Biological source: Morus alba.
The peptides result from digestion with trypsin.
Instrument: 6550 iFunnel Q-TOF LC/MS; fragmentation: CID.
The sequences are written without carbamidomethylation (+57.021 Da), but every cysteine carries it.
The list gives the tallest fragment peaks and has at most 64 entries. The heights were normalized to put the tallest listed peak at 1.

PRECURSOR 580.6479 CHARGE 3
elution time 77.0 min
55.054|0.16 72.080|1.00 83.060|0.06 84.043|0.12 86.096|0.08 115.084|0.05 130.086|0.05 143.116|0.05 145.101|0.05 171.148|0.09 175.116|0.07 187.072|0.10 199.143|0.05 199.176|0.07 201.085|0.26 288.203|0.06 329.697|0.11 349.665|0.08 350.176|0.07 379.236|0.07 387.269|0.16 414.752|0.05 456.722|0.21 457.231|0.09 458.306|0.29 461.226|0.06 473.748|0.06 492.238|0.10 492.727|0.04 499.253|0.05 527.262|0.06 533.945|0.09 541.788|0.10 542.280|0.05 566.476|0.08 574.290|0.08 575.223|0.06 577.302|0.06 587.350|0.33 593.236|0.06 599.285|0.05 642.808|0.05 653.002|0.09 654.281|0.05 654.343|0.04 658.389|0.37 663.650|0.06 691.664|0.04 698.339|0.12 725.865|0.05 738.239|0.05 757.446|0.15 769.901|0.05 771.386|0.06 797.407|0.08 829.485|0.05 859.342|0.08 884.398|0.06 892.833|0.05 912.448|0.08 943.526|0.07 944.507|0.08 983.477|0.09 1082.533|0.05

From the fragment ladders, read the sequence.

In neutral form, the 3+ precursor at m/z 580.6479 has a mass of 1738.922 Da.

The y-ion series, read from the C-terminus, with a start of 19.018 (water plus a proton):
y1 175.116: +156.098 = R
y2 288.203: +113.087 = L/I
y3 387.269: +99.066 = V
y4 458.306: +71.037 = A
y5 587.350: +129.044 = E
y6 658.389: +71.039 = A
y7 757.446: +99.057 = V
y? 943.526: +186.080 = tentatively W, or A + D, or E + G, order unknown
From the end of the y ladder to the whole peptide (MH+): 796.40 = a gap (residues unknown)

b ions, from the N-terminus, starting at a proton (1.007):
b2 199.143: +198.136 = maybe V + V
b? 499.253: +300.110 = tentatively H + Y, or N + W, order unknown
b? 698.339: +199.086 = tentatively A + Q, order unknown
b? 797.407: +99.068 = V
b? 912.448: +115.041 = D
b? 983.477: +71.029 = A
b? 1082.533: +99.056 = V

Putting the steps together: <gap 198.136><gap 300.110><gap 199.086>VDAVAEAVLR. This is not a full sequence. Each L may be isoleucine.

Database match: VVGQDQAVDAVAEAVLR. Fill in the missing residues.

- VV: calculated 198.137, observed 198.136
- GQD: calculated 300.107, observed 300.110
- QA: calculated 199.096, observed 199.086
Its calculated mass is 1738.921 Da, and the precursor gives 1738.922.

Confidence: confident, 99%
Fragment assignments: 175.116 [y1 +R], 288.203 [y2 +L], 387.269 [y3 +V], 458.306 [y4 +A], 587.350 [y5 +E], 658.389 [y6 +A], 329.697 [y6^2], 757.446 [y7 +V], 379.236 [y7^2], 414.752 [y8^2 +A], 943.526 [y9 +D], 771.386 [y15^2], 199.143 [b2 +VV], 499.253 [b5 +GQD], 698.339 [b7 +QA], 797.407 [b8 +V], 912.448 [b9 +D], 983.477 [b10 +A], 1082.533 [b11 +V], 171.148 [a2], 187.072 [internal DA], 201.085 [internal AE], 72.080 [imm. V], 84.043 [imm. E-H2O], 86.096 [imm. L/I]